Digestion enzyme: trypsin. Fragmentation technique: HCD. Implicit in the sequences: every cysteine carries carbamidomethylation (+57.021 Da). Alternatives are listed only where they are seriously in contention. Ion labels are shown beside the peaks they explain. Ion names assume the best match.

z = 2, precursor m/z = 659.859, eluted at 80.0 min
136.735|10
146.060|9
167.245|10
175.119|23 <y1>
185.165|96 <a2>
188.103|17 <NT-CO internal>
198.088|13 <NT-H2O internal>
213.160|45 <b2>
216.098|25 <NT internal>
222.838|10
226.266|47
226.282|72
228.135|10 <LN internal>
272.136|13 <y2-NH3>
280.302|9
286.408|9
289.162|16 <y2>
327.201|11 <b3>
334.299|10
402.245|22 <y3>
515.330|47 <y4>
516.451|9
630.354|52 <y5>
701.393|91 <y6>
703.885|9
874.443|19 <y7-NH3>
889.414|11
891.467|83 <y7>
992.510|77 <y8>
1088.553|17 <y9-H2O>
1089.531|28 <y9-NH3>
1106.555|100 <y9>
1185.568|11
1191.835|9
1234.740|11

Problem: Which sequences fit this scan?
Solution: VLNTW(+3.99)ADIINR, 90%

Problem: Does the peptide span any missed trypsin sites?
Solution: No missed sites.